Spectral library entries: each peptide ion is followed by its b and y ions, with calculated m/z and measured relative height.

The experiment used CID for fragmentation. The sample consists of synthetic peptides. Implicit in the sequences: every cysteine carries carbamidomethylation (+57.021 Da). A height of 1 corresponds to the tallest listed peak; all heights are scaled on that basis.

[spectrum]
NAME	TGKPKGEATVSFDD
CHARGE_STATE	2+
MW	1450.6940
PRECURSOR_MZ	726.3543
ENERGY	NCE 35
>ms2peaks
249.072  0.077 <y2+>
287.171  0.039 <b3+>
384.224  0.015 <b4+>
385.214  0.007 <b8++>
396.140  0.096 <y3+>
435.738  0.024 <b9++>
483.172  0.141 <y4+>
485.272  0.058 <b10++>
512.319  0.047 <b5+>
528.788  0.077 <b11++>
569.341  0.017 <b6+>
582.241  0.086 <y5+>
583.272  0.028 <y11++>
602.322  0.328 <b12++>
647.320  0.228 <y12++>
659.836  1.000 <b13++>
675.830  0.039 <y13++>
683.288  0.121 <y6+>
698.383  0.273 <b7+>
754.325  0.049 <y7+>
769.420  0.130 <b8+>
870.468  0.177 <b9+>
883.368  0.010 <y8+>
940.389  0.055 <y9+>
969.536  0.717 <b10+>
1056.568  0.183 <b11+>
1068.484  0.015 <y10+>
1165.537  0.441 <y11+>
1203.637  0.053 <b12+>

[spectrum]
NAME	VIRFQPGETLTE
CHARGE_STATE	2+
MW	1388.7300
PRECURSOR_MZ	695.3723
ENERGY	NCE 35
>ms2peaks
213.160  0.004 <b2+>
249.108  0.170 <y2+>
362.192  0.028 <y3+>
369.261  0.054 <b3+>
399.735  0.001 <b7++>
463.240  0.102 <y4+>
464.256  0.014 <b8++>
514.780  0.078 <b9++>
516.329  0.045 <b4+>
571.322  0.170 <b10++>
589.296  0.010 <y10++>
592.282  0.010 <y5+>
621.846  0.708 <b11++>
644.388  1.000 <b5+>
649.304  0.010 <y6+>
741.441  0.019 <b6+>
746.357  0.897 <y7+>
798.462  0.023 <b7+>
874.415  0.028 <y8+>
927.505  0.326 <b8+>
1021.484  0.059 <y9+>
1028.552  0.106 <b9+>
1141.636  0.366 <b10+>
1177.585  0.038 <y10+>
1242.684  0.027 <b11+>

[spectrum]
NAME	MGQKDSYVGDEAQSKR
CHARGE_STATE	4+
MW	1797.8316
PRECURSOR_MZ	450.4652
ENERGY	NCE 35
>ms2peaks
152.111  0.001 <y2++>
173.440  0.011 <y4+++>
175.119  0.019 <y1+>
189.069  0.007 <b2+>
197.119  0.002 <y5+++>
223.115  0.006 <b4++>
240.133  0.002 <y6+++>
259.656  0.002 <y4++>
278.475  0.002 <y7+++>
280.628  0.006 <b5++>
295.174  0.074 <y5++>
297.482  0.011 <y8+++>
303.214  0.010 <y2+>
317.128  0.009 <b3+>
324.145  0.006 <b6++>
330.505  0.122 <y9+++>
359.696  0.212 <y6++>
384.860  0.022 <y10+++>
390.246  0.045 <y3+>
405.676  0.033 <b7++>
413.870  0.005 <y11+++>
417.209  0.053 <y7++>
445.223  0.001 <b4+>
445.720  0.001 <y8++>
455.210  0.010 <b8++>
483.721  0.009 <b9++>
495.254  0.505 <y9++>
518.305  0.042 <y4+>
537.597  0.019 <y14+++>
541.235  0.016 <b10++>
556.604  1.000 <y15+++>
560.250  0.016 <b5+>
576.786  0.042 <y10++>
589.342  0.046 <y5+>
605.756  0.015 <b11++>
620.302  0.015 <y11++>
647.282  0.018 <b6+>
677.815  0.015 <y12++>
705.304  0.001 <b13++>
718.384  0.011 <y6+>
741.863  0.012 <y13++>
810.345  0.108 <b7+>
833.411  0.001 <y7+>
834.403  0.001 <y15++>
890.433  0.002 <y8+>
909.413  0.004 <b8+>
966.435  0.001 <b9+>
1081.462  0.001 <b10+>

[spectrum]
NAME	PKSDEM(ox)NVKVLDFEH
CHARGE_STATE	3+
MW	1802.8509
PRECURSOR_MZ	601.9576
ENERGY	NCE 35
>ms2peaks
226.155  0.080 <b2+>
274.111  0.002 <y4++>
279.132  0.005 <b5++>
285.119  0.014 <y2+>
313.187  0.014 <b3+>
380.187  0.003 <y6++>
428.214  0.061 <b4+>
432.188  0.142 <y3+>
444.235  0.042 <y7++>
459.205  0.036 <b8++>
523.253  0.052 <b9++>
547.215  0.086 <y4+>
550.790  0.031 <y9++>
557.257  0.072 <b5+>
572.787  0.062 <b10++>
624.308  0.056 <y10++>
629.329  0.046 <b11++>
660.299  0.082 <y5+>
686.842  0.140 <b12++>
688.829  0.167 <y11++>
704.292  0.023 <b6+>
746.343  0.056 <y12++>
759.367  0.177 <y6+>
760.377  0.099 <b13++>
789.859  1.000 <y13++>
818.335  0.037 <b7+>
824.898  0.447 <b14++>
853.906  0.079 <y14++>
887.462  0.063 <y7+>
917.403  0.085 <b8+>
986.531  0.006 <y8+>
1045.498  0.016 <b9+>
1100.573  0.005 <y9+>
1144.567  0.007 <b10+>
1247.609  0.001 <y10+>
1257.651  0.004 <b11+>

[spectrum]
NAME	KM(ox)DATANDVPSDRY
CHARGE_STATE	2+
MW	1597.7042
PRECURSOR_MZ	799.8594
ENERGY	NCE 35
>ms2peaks
276.138  0.016 <b2+>
338.182  0.154 <y2+>
391.165  0.041 <b3+>
426.198  0.002 <y7++>
432.182  0.001 <b8++>
453.209  0.012 <y3+>
462.202  0.017 <b4+>
483.220  0.004 <y8++>
530.242  0.002 <b10++>
540.241  0.031 <y4+>
563.249  0.019 <b5+>
569.262  0.002 <y10++>
631.272  0.004 <b12++>
634.286  0.028 <b6+>
637.294  1.000 <y5+>
662.294  0.004 <y12++>
709.322  0.048 <b13++>
735.812  0.043 <y13++>
736.362  0.805 <y6+>
748.329  0.026 <b7+>
851.389  0.088 <y7+>
863.356  0.389 <b8+>
962.425  0.298 <b9+>
965.432  0.145 <y8+>
1036.469  0.162 <y9+>
1059.478  0.008 <b10+>
1137.517  0.148 <y10+>
1146.510  0.005 <b11+>
1208.554  0.168 <y11+>
1261.536  0.089 <b12+>
1323.581  0.132 <y12+>
1417.638  0.002 <b13+>
1470.617  0.073 <y13+>

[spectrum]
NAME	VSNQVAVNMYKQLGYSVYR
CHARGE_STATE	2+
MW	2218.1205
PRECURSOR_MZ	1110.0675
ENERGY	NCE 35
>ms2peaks
338.182  0.046 <y2+>
429.209  0.110 <b4+>
437.251  0.048 <y3+>
524.283  0.241 <y4+>
528.278  0.073 <b5+>
599.315  0.131 <b6+>
687.346  0.141 <y5+>
698.383  0.095 <b7+>
704.358  0.027 <y11++>
738.387  0.007 <b13++>
744.367  0.685 <y6+>
761.380  0.032 <y12++>
810.914  0.072 <y13++>
812.426  0.072 <b8+>
846.432  0.200 <y14++>
848.430  0.018 <b15++>
857.452  0.525 <y7+>
895.967  0.224 <y15++>
941.480  0.016 <b17++>
943.467  0.179 <b9+>
959.996  0.105 <y16++>
985.510  0.736 <y8+>
1017.017  0.323 <y17++>
1060.533  0.181 <y18++>
1113.605  0.040 <y9+>
1234.625  0.034 <b11+>
1276.668  0.554 <y10+>
1362.683  0.144 <b12+>
1407.709  0.361 <y11+>
1475.767  0.162 <b13+>
1521.752  1.000 <y12+>
1532.789  0.039 <b14+>
1620.820  0.357 <y13+>
1691.857  0.551 <y14+>
1695.852  0.055 <b15+>
1782.884  0.009 <b16+>
1790.926  0.084 <y15+>
1881.953  0.014 <b17+>
1918.984  0.004 <y16+>

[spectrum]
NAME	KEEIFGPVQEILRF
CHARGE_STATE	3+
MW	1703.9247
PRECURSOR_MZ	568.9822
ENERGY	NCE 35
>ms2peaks
166.086  0.026 <y1+>
258.145  0.010 <b2+>
274.681  0.004 <y4++>
322.187  0.153 <y2+>
324.174  0.005 <b5++>
339.203  0.013 <y5++>
352.684  0.006 <b6++>
387.187  0.028 <b3+>
401.211  0.069 <b7++>
403.232  0.099 <y6++>
435.271  0.220 <y3+>
450.745  0.139 <b8++>
452.766  0.001 <y7++>
500.271  0.156 <b4+>
501.293  0.089 <y8++>
514.774  0.279 <b9++>
529.803  0.139 <y9++>
548.355  0.169 <y4+>
579.295  0.111 <b10++>
603.338  0.090 <y10++>
635.838  0.191 <b11++>
647.340  0.147 <b5+>
659.880  0.016 <y11++>
677.398  0.258 <y5+>
692.380  0.113 <b12++>
704.361  0.105 <b6+>
724.401  0.011 <y12++>
770.430  1.000 <b13++>
801.414  0.001 <b7+>
805.457  0.161 <y6+>
900.483  0.139 <b8+>
904.525  0.011 <y7+>
1001.578  0.002 <y8+>
1028.541  0.017 <b9+>
1058.599  0.007 <y9+>
1157.584  0.010 <b10+>
1270.668  0.001 <b11+>

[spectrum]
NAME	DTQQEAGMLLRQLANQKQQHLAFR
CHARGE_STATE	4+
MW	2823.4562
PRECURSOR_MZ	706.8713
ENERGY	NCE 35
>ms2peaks
215.127  0.003 <y5+++>
217.082  0.021 <b2+>
300.500  0.004 <y7+++>
322.187  0.015 <y2+>
343.198  0.008 <y8+++>
345.140  0.023 <b3+>
386.217  0.011 <y6++>
393.224  0.033 <y3+>
423.899  0.009 <y10+++>
450.246  0.015 <y7++>
473.199  0.048 <b4+>
485.272  0.014 <y12+++>
506.309  0.044 <y4+>
514.293  0.027 <y8++>
578.323  0.041 <y9++>
579.992  0.087 <y14+++>
602.242  0.106 <b5+>
617.687  0.202 <y15+++>
622.309  0.037 <b11++>
635.344  0.134 <y10++>
643.367  0.062 <y5+>
655.382  0.259 <y16+++>
670.863  0.287 <y11++>
673.279  0.119 <b6+>
685.353  0.141 <b18+++>
686.338  0.122 <b12++>
699.062  0.073 <y17+++>
727.405  0.046 <y12++>
730.300  0.029 <b7+>
741.748  1.000 <y19+++>
742.880  0.693 <b13++>
771.426  0.048 <y6+>
773.726  0.050 <b20+++>
784.762  0.580 <y20+++>
791.434  0.066 <y13++>
811.420  0.047 <b21+++>
827.448  0.031 <y21+++>
835.420  0.022 <b15++>
861.341  0.036 <b8+>
869.485  0.019 <y14++>
870.134  0.725 <y22+++>
899.449  0.060 <b16++>
899.485  0.060 <y7+>
903.817  0.025 <y23+++>
963.497  0.018 <b17++>
974.425  0.018 <b9+>
982.569  0.014 <y16++>
1027.526  0.023 <b18++>
1027.580  0.023 <y8+>
1076.600  0.012 <y18++>
1087.509  0.017 <b10+>
1091.555  0.009 <b19++>
1112.118  0.012 <y19++>
1155.638  0.005 <y9+>
1160.085  0.001 <b20++>
1176.640  0.006 <y20++>
1216.627  0.001 <b21++>
1240.669  0.004 <y21++>
1243.610  0.006 <b11+>
1252.145  0.002 <b22++>
1269.681  0.003 <y10+>
1304.698  0.001 <y22++>
1325.680  0.005 <b23++>
1340.718  0.001 <y11+>
1355.222  0.001 <y23++>
1371.669  0.004 <b12+>
1453.802  0.002 <y12+>
1484.753  0.001 <b13+>
1555.790  0.002 <b14+>
1669.833  0.001 <b15+>
1925.986  0.001 <b17+>

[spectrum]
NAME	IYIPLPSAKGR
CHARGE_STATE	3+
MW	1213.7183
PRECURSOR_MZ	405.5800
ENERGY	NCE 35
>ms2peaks
175.119  0.001 <y1+>
180.621  0.001 <y3++>
216.140  0.001 <y4++>
232.140  0.002 <y2+>
259.656  0.002 <y5++>
277.155  0.311 <b2+>
308.182  0.134 <y6++>
360.235  0.002 <y3+>
364.724  0.010 <y7++>
390.239  0.133 <b3+>
413.251  0.327 <y8++>
431.272  0.003 <y4+>
469.793  1.000 <y9++>
487.292  0.001 <b4+>
492.300  0.001 <b9++>
518.305  0.005 <y5+>
520.811  0.001 <b10++>
551.324  0.089 <y10++>
600.376  0.001 <b5+>
615.357  0.089 <y6+>
697.428  0.001 <b6+>
728.441  0.002 <y7+>
825.494  0.002 <y8+>
855.497  0.001 <b8+>

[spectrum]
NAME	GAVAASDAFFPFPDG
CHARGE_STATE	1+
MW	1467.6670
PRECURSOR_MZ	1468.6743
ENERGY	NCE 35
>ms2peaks
435.187  0.022 <y4+>
457.241  0.004 <b6+>
532.240  0.165 <y5+>
572.267  0.012 <b7+>
643.305  0.038 <b8+>
679.309  0.505 <y6+>
790.373  0.181 <b9+>
826.377  0.088 <y7+>
897.414  0.037 <y8+>
937.441  1.000 <b10+>
1012.441  0.018 <y9+>
1034.494  0.063 <b11+>
1099.473  0.038 <y10+>
1170.510  0.038 <y11+>
1181.563  0.519 <b12+>
1241.547  0.042 <y12+>
1278.615  0.017 <b13+>
1340.616  0.012 <y13+>
1393.642  0.139 <b14+>
1411.653  0.004 <y14+>

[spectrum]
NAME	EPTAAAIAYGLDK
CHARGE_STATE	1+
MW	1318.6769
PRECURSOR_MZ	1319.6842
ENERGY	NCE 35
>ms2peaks
375.224  0.002 <y3+>
432.245  0.104 <y4+>
470.225  0.022 <b5+>
541.262  0.079 <b6+>
595.309  0.396 <y5+>
654.346  0.172 <b7+>
666.346  0.819 <y6+>
725.383  0.244 <b8+>
779.430  0.294 <y7+>
850.467  0.283 <y8+>
888.446  0.248 <b9+>
921.504  0.206 <y9+>
945.468  0.249 <b10+>
992.541  0.157 <y10+>
1058.552  0.230 <b11+>
1093.589  0.335 <y11+>
1173.579  0.208 <b12+>
1190.642  1.000 <y12+>

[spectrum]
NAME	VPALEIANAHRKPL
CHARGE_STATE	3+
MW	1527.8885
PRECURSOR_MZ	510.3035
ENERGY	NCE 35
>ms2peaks
197.128  0.035 <b2+>
229.155  0.037 <y2+>
257.179  0.003 <y4++>
268.166  0.021 <b3+>
325.708  0.017 <y5++>
357.250  0.006 <y3+>
361.227  0.013 <y6++>
381.250  0.027 <b4+>
418.248  0.036 <y7++>
453.767  0.067 <y8++>
574.830  0.212 <y10++>
586.830  0.015 <b11++>
631.372  0.276 <y11++>
650.410  0.031 <y5+>
650.878  0.032 <b12++>
666.891  1.000 <y12++>
694.413  0.007 <b7+>
699.404  0.173 <b13++>
715.417  0.678 <y13++>
721.447  0.006 <y6+>
808.456  0.003 <b8+>
835.490  0.006 <y7+>
879.493  0.001 <b9+>
906.527  0.004 <y8+>
1016.552  0.002 <b10+>
1019.611  0.001 <y9+>